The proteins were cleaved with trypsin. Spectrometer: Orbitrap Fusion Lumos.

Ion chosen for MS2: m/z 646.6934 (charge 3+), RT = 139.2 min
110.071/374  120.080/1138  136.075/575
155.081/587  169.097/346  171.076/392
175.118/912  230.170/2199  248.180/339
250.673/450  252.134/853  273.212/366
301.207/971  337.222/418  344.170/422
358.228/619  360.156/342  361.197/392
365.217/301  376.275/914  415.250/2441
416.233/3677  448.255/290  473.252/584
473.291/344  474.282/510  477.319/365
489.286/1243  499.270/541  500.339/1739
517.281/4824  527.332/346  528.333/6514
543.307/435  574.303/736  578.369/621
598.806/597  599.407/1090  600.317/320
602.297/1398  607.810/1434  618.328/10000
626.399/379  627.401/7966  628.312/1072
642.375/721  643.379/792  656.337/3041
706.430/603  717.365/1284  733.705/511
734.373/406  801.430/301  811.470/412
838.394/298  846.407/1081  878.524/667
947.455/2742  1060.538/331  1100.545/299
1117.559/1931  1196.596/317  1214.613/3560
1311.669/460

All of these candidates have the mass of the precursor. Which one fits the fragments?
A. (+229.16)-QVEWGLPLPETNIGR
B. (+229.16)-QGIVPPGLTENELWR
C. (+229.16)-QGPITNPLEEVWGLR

B.

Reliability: firm, 99%
Peak identities: 175.118 [y1]; 361.197 [y2]; 474.282 [y3]; 717.365 [y5]; 846.407 [y6]; 947.455 [y7]; 1060.538 [y8]; 1117.559 [y9]; 1214.613 [y10]; 607.810 [y10 2+]; 1311.669 [y11]; 656.337 [y11 2+]; 358.228 [b1]; 415.250 [b2]; 528.333 [b3]; 627.401 [b4]; 878.524 [b7]; 344.170 [y2-NH3]; 1196.596 [y10-H2O]; 598.806 [y10-H2O 2+]; 500.339 [a3]; 599.407 [a4]; 155.081 [PG internal]; 252.134 [PPG internal]; 365.217 [PPGL internal]; 230.170 [intact tag]